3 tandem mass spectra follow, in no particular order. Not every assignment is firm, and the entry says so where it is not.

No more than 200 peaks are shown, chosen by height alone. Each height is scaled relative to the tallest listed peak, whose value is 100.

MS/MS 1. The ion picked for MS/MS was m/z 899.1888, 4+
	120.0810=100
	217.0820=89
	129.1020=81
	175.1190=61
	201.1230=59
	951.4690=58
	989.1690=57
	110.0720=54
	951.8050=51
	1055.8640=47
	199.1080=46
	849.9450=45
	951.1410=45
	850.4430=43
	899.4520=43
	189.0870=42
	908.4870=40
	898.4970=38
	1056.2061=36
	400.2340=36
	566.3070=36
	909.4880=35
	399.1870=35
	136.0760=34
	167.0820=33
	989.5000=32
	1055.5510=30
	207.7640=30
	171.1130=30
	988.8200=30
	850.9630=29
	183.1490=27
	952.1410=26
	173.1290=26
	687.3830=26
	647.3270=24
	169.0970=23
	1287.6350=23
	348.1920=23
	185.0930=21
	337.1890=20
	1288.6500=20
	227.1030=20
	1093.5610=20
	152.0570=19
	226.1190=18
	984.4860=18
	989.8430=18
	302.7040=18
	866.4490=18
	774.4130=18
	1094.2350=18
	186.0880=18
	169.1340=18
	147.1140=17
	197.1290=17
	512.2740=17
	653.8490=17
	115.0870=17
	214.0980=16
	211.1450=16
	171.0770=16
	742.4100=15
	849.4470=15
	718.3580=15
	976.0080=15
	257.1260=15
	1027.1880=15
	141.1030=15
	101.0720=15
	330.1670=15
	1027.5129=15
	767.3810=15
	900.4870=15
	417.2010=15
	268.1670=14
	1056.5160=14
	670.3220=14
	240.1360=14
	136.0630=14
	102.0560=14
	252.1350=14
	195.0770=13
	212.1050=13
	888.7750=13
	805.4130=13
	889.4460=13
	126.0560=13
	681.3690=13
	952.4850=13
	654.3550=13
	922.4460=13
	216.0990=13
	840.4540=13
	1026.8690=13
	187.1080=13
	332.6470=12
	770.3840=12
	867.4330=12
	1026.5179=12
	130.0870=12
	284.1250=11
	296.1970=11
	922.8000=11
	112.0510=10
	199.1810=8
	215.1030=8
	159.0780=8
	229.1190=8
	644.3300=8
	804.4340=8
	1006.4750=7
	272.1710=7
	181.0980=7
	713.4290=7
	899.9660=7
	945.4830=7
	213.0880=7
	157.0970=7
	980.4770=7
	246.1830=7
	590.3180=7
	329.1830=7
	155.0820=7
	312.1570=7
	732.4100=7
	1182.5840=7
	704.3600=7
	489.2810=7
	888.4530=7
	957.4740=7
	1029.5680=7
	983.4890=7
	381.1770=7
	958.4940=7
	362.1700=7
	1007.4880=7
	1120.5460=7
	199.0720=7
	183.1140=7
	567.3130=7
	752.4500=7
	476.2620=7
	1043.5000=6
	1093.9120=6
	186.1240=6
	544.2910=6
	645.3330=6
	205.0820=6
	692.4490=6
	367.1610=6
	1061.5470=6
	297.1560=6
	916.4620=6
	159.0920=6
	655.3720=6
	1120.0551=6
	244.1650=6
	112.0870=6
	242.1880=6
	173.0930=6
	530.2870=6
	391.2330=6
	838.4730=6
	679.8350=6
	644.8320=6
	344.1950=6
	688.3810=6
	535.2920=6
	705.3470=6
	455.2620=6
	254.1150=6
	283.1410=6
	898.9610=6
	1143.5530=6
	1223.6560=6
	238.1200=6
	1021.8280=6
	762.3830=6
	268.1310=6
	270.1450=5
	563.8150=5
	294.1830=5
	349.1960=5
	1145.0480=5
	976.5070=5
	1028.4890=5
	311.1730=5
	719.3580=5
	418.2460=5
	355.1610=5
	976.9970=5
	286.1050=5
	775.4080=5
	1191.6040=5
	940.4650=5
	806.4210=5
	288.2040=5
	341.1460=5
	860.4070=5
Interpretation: SEISLISTGSRPEADASVSRDELLNVSNPS[+79.9663]PQR as its M+2 isotope, probability 85%
Source protein: DUF7357 domain-containing protein (NCU07187, V5ILS4); Observed mass: 3592.726 Da (M+2 peak); Residues the ladder does not order: S1-E2, I6-R11, P12-N28, P31-Q32
What each peak is:
| m/z | ion |
|---|---|
| 175.12 | y1+ |
| 400.23 | y3+ |
| 284.13 | y4++ |
| 332.65 | y5++ |
| 217.08 | b2+ |
| 330.17 | b3+ |
| 417.20 | b4+ |
| 530.29 | b5+ |
| 566.31 | b11++ |
| 767.38 | y7-H3PO4+ |
| 866.45 | y8-H3PO4+ |
| 1287.64 | y11-NH3+ |
| 976.01 | y18-H3PO4++ |
| 199.07 | b2-H2O+ |
| 312.16 | b3-H2O+ |
| 399.19 | b4-H2O+ |
| 512.27 | b5-H2O+ |
| 189.09 | a2+ |
| 101.07 | Q immonium |
| 102.06 | E immonium |
| 112.09 | R-NH3 immonium |
| 976.51 | y18-H3PO4++ M+1 |

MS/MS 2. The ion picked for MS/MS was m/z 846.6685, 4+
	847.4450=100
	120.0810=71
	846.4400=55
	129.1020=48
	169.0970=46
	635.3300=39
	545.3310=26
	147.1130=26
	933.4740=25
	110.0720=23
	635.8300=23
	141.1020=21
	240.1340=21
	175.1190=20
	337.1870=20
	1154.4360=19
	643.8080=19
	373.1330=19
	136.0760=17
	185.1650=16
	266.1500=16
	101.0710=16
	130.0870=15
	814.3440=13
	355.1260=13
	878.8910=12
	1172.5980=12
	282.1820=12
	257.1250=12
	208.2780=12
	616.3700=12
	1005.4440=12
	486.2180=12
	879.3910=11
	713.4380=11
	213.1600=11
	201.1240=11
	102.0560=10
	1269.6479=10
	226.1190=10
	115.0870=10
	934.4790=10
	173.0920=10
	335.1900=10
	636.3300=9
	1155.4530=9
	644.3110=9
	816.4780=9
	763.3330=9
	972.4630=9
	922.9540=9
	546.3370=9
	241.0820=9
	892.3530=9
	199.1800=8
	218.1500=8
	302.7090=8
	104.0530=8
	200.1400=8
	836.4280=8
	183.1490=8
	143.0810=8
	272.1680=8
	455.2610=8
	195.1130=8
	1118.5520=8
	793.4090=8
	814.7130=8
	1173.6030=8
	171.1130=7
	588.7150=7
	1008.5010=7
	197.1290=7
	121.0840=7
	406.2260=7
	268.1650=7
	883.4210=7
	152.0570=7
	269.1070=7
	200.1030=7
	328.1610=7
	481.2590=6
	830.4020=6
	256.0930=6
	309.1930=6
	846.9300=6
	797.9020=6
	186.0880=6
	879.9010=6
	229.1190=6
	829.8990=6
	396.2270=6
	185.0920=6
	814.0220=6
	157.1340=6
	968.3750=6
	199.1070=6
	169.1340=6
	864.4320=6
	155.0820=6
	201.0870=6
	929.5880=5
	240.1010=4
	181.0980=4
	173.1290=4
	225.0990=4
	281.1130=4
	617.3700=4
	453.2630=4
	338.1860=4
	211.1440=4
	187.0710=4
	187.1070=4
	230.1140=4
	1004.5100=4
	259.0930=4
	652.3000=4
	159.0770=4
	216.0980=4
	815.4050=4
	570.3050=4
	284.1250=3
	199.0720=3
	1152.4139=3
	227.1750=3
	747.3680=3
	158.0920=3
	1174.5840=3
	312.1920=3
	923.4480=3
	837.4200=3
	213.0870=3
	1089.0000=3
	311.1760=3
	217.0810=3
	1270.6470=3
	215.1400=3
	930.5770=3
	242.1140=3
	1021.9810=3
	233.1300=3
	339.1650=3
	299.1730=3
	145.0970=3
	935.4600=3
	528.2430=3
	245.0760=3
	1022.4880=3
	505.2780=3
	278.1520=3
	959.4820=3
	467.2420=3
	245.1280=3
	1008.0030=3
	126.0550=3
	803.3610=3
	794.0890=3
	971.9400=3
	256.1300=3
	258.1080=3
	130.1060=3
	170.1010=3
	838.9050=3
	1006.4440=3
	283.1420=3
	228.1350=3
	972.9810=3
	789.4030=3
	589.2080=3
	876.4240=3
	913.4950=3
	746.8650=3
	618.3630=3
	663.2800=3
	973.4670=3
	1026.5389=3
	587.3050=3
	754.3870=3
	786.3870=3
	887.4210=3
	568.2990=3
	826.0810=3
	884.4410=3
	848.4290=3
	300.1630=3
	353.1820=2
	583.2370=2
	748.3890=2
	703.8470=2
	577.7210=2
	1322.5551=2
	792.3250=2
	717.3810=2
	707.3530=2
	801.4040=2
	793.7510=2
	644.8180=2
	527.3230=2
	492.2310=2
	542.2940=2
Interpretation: LVMHSSVESERPAS[+79.9663]PSPAVAPPAAPAIMDSTAK as its M+2 isotope, probability 35% or LVMHSSVESERPASPS[+79.9663]PAVAPPAAPAIMDSTAK as its M+2 isotope, probability 20% or LVMHSS[+79.9663]VESERPASPSPAVAPPAAPAIMDSTAK as its M+2 isotope, probability 10% or LVMHSSVES[+79.9663]ERPASPSPAVAPPAAPAIMDSTAK as its M+2 isotope, probability 10%
Observed mass: 3382.645 Da (M+2 peak)
What each peak is (top candidate):
| m/z | ion |
|---|---|
| 147.11 | y1+ |
| 218.15 | y2+ |
| 406.23 | y4+ |
| 652.30 | y6+ |
| 933.47 | y9+ |
| 467.24 | y9++ |
| 1004.51 | y10+ |
| 1172.60 | y12+ |
| 1269.65 | y13+ |
| 635.33 | y13++ |
| 213.16 | b2+ |
| 481.26 | b4+ |
| 328.16 | b6++ |
| 754.39 | b7+ |
| 971.94 | b18++ |
| 129.10 | y1-H2O+ |
| 130.09 | y1-NH3+ |
| 200.14 | y2-H2O+ |
| 201.12 | y2-NH3+ |
| 747.37 | y7-H2O+ |
| 703.85 | b13-NH3++ |
| 746.87 | b14-H3PO4++ |
| 838.91 | b16-H3PO4++ |
| 878.89 | b16-H2O++ |
| 922.95 | b18-H3PO4++ |
| 1008.00 | b20-H3PO4++ |
| 185.17 | a2+ |
| 453.26 | a4+ |
| 240.13 | internal PAA |
| 256.13 | internal SPA |
| 266.15 | internal APP |
| 268.17 | internal PAV |
| 282.18 | internal PAI |
| 337.19 | internal APPA |
| 353.18 | internal PSPA |
| 505.28 | internal PPAAPA |
| 102.06 | E immonium |
| 104.05 | M immonium |
| 110.07 | H immonium |
| 130.11 | y1-H2O+ M+1 |
| 635.83 | y13++ M+1 |
| 636.33 | y13++ M+2 |
| 879.39 | b16-H2O++ M+1 |
| 923.45 | b18-H3PO4++ M+1 |
| 934.48 | y9+ M+1 |
| 1008.50 | b20-H3PO4++ M+1 |
| 1173.60 | y12+ M+1 |
| 1270.65 | y13+ M+1 |

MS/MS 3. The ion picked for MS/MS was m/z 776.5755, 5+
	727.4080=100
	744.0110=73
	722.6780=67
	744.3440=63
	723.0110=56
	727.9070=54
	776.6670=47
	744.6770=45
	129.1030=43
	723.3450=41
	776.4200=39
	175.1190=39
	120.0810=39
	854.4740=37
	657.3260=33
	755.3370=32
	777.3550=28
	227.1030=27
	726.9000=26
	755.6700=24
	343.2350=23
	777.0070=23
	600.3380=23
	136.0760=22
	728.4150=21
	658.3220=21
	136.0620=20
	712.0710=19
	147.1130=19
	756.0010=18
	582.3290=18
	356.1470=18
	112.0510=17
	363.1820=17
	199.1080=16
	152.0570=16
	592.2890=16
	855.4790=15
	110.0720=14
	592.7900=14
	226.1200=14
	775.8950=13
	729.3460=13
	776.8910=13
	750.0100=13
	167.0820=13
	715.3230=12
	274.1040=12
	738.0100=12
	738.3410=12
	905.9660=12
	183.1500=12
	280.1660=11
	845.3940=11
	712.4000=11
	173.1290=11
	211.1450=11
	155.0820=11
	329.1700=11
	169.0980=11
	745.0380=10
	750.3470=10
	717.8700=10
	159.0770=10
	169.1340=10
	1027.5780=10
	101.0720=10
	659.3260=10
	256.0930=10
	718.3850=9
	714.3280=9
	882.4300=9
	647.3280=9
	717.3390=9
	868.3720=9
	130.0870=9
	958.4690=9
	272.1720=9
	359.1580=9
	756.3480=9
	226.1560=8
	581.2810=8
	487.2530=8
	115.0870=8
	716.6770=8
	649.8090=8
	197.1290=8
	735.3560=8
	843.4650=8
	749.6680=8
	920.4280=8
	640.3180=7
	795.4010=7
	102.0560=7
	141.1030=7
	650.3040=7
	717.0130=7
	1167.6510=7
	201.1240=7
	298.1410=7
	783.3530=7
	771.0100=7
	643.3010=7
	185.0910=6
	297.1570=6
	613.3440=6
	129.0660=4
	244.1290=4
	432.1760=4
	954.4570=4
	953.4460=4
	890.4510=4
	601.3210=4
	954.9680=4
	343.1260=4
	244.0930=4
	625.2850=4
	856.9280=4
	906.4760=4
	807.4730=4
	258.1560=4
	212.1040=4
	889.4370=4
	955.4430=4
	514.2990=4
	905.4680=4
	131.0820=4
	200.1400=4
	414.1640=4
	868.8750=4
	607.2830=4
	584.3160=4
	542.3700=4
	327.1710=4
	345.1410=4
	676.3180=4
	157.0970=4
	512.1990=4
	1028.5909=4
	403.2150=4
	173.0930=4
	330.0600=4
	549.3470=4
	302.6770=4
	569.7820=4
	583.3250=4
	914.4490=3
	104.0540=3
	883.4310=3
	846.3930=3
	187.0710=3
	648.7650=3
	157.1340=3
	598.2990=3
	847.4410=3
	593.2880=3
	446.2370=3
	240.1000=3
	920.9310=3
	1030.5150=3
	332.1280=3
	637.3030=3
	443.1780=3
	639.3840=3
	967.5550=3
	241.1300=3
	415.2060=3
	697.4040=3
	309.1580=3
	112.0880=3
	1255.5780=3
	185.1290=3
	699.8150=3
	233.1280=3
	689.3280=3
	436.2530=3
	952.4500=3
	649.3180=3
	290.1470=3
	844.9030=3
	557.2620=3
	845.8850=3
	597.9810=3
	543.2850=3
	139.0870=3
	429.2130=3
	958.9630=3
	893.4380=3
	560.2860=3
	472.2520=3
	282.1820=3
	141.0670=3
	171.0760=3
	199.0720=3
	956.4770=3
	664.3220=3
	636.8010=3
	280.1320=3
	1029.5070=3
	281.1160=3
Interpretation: ASDASPEMEQVKGNELAIVPEESSIAS[+79.9663]PSSVDAKPVK as its M+2 isotope, probability 30% or ASDASPEMEQVKGNELAIVPEESS[+79.9663]IASPSSVDAKPVK as its M+2 isotope, probability 5% or ASDASPEMEQVKGNELAIVPEES[+79.9663]SIASPSSVDAKPVK as its M+2 isotope, probability 5%
Observed mass: 3877.841 Da (M+2 peak)
What each peak is (top candidate):
| m/z | ion |
|---|---|
| 147.11 | y1+ |
| 343.24 | y3+ |
| 542.37 | y5+ |
| 1027.58 | y10+ |
| 514.30 | y10++ |
| 954.46 | y18++ |
| 159.08 | b2+ |
| 274.10 | b3+ |
| 345.14 | b4+ |
| 432.18 | b5+ |
| 129.10 | y1-H2O+ |
| 130.09 | y1-NH3+ |
| 639.38 | y6-H2O+ |
| 1167.65 | y12-H3PO4+ |
| 905.47 | y18-H3PO4++ |
| 141.07 | b2-H2O+ |
| 256.09 | b3-H2O+ |
| 414.16 | b5-H2O+ |
| 1255.58 | b12-H2O+ |
| 131.08 | a2+ |
| 101.07 | Q immonium |
| 102.06 | E immonium |
| 104.05 | M immonium |
| 905.97 | y18-H3PO4++ M+1 |

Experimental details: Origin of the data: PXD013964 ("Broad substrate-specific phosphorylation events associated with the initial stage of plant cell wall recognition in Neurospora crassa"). The sample was prepared from Neurospora crassa. Mycelia lysed, reduced, alkylated, trypsin digested, C18 desalted; 200 µg peptides enriched for phosphopeptides by Fe3+-NTA IMAC; label-free LC-MS/MS on Q Exactive (HF) for global and phospho-proteome. Digestion protease: trypsin.